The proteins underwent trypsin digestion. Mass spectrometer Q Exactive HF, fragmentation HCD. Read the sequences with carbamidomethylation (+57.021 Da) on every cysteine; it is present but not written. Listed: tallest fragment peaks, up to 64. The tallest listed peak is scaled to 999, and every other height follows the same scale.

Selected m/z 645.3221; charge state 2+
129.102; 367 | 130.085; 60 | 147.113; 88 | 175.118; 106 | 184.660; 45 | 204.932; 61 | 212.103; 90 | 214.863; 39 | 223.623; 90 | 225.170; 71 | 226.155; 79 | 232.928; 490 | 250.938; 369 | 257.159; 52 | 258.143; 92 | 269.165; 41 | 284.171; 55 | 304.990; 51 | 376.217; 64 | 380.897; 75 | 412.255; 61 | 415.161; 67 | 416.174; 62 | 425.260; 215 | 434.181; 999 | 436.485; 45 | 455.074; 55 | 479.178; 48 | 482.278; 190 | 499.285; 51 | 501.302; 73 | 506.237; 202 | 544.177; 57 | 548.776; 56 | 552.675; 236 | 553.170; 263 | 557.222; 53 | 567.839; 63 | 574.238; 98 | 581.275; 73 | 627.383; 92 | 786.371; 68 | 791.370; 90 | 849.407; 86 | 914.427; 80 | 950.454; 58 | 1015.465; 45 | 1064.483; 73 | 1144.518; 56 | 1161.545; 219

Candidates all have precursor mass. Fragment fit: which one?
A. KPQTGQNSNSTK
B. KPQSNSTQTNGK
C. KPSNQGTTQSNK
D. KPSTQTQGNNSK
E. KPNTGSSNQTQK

E, peptide KPNTGSSNQTQK.

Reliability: firm, 99%
Assigned peaks: y_1-H2O 129.102 | y_1-NH3 130.085 | y_1 147.113 | b_2 226.155 | y_2-H2O 257.159 | y_2-NH3 258.143 | y_3 376.217 | y_11++ 581.275 | b_8 786.371 | y_8 849.407 | b_9 914.427 | y_9 950.454 | b_10 1015.465 | y_10 1064.483 | y_11-NH3 1144.518 | y_11 1161.545